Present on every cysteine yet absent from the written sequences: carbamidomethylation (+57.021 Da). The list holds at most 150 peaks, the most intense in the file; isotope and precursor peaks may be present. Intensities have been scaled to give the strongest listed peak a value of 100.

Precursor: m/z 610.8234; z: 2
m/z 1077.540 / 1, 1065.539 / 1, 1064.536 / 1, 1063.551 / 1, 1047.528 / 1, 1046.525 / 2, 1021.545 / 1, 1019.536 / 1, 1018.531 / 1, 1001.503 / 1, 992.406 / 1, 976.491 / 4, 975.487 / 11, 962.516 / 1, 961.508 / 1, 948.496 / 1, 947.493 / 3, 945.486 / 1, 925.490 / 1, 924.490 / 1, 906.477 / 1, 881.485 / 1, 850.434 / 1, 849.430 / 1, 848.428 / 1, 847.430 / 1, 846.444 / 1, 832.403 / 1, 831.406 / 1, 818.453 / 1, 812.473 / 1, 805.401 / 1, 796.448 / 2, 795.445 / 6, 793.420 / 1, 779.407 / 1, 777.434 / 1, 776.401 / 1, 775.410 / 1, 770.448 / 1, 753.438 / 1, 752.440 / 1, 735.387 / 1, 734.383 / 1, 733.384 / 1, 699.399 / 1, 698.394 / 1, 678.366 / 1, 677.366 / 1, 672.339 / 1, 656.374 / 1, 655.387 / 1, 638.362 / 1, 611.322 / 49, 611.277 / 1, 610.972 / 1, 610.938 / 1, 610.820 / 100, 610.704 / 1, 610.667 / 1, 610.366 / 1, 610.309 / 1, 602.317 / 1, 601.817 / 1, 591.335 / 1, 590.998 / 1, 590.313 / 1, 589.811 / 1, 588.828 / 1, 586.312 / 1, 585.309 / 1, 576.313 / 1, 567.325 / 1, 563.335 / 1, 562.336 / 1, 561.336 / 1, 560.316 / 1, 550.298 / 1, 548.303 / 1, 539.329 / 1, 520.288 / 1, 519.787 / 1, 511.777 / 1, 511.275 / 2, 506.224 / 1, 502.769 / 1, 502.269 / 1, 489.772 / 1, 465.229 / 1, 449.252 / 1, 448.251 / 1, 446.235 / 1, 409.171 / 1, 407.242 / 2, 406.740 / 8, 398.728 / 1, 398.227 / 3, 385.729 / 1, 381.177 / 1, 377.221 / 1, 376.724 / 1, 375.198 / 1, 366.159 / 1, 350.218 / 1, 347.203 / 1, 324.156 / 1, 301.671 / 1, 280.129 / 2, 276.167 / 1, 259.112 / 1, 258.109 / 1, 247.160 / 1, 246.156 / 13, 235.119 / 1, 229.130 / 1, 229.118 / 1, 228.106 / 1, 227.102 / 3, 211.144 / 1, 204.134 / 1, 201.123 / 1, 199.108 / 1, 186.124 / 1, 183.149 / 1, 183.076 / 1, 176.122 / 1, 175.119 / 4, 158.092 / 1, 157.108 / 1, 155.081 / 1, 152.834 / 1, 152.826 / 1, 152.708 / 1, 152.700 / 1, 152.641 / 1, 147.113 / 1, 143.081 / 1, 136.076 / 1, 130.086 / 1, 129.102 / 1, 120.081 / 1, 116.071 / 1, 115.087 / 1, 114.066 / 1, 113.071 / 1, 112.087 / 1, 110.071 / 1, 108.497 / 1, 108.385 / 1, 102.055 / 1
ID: [-17.0265]-QAPEPLRAEAR
Posterior probability: 0.99
Modified residues: cyclisation to pyroglutamate on the N-terminus; Elemental formula: C52H85N17O17; Monoisotopic mass: 1219.6309 Da; Precursor mass error: +1.1 ppm; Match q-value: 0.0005; Protein match: Nestin (NES, P48681); Protein positions: 423-433; Species: Homo sapiens; Neutral mass: 1219.632 Da; Order not fixed by the main ion series: Q1-A2
Peak annotations:
* 610.820 = prec²⁺
* 246.156 = y2
* 975.487 = b9
* 406.740 = y7²⁺
* 795.445 = y7-NH3
* 175.119 = y1
* 976.491 = b9+i
* 398.227 = y7-NH3²⁺
* 947.493 = a9
* 227.102 = int. PE
* 1046.525 = b10
* 407.242 = y7²⁺+i
* 511.275 = y9-NH3²⁺
* 280.129 = b3
* 796.448 = y7-NH3+i
* 446.235 = y4
* 519.787 = y9²⁺
* 199.108 = int. PE-CO
* 585.309 = y5-NH3
* 601.817 = prec-H2O²⁺
* 948.496 = a9+i
* 398.728 = y7-NH3²⁺+i
* 1047.528 = b10+i
* 924.490 = y8-NH3
* 775.410 = b7
* 511.777 = y9-NH3²⁺+i
* 409.171 = b4
* 567.325 = int. PLRAE
* 247.160 = y2+i
* 229.130 = y2-NH3
* 846.444 = b8
* 1018.531 = a10
* 158.092 = y1-NH3
* 112.087 = imm(R-NH3)
* 602.317 = prec-H2O²⁺+i
* 698.394 = y6-NH3
* 520.288 = y9²⁺+i
* 183.149 = int. PL-CO
* 818.453 = a8
* 1019.536 = a10+i
* 324.156 = int. PEP
* 102.055 = imm(E)
* 375.198 = y3
* 155.081 = a2
* 925.490 = y8-NH3+i
* 301.671 = y5²⁺
* 228.106 = int. PE+i
* 176.122 = y1+i
* 157.108 = y1-H2O
* 812.473 = y7
* 1021.545 = y9-NH3
* 638.362 = int. PLRAEA
* 586.312 = y5-NH3+i
* 381.177 = a4
* 506.224 = b5
* 211.144 = int. PL
* 699.399 = y6-NH3+i
* 183.076 = b2

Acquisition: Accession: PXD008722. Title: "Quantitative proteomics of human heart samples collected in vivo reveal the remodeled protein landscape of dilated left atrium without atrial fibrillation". The biological source of the sample is Homo sapiens. Sample details: material: right atrium biopsy; clinical group: mitral valve regurgitation; fraction: 5. The digest was prepared with trypsin. Acquired on Q Exactive with HCD.